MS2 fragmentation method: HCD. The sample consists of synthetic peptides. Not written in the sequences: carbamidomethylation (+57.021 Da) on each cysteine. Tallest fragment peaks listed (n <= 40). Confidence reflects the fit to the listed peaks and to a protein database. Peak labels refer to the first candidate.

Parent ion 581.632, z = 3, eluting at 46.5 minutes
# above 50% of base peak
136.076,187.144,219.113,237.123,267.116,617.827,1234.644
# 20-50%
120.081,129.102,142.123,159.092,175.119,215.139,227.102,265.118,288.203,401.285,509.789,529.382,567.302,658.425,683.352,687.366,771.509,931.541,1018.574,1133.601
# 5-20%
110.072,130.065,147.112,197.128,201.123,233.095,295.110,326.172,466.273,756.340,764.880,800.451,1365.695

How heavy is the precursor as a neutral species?
1741.874 Da = 3 × (m/z − 1.00728).

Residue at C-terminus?
Arginine (R)

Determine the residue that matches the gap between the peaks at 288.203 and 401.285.
Subtraction gives 113.082, which matches the residue mass of leucine or isoleucine (L/I) (113.084).

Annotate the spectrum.
136.076 → Imm-Y
175.119 → y1
187.144 → a2
197.128 → b2-18
215.139 → b2
233.095 → int MT
237.123 → int TY-28
265.118 → int TY
267.116 → int YM-28
288.203 → y2
295.110 → int YM
401.285 → y3
466.273 → y7^2
509.789 → y8^2
529.382 → y4
567.302 → y9^2
617.827 → y10^2
658.425 → y5
683.352 → y11^2
764.880 → y12^2
771.509 → y6
931.541 → y7
1018.574 → y8
1133.601 → y9
1234.644 → y10
1365.695 → y11

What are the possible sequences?
ITYMTDSCLEKLLR (0.99)

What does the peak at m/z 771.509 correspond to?
At m/z 771.509: y6, corresponding to the last 6 residues (LEKLLR), charge 1+.

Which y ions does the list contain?
y1, y2, y3, y4, y5, y6, y7, y8, y9, y10, y11 and y12.

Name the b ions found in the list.
b2.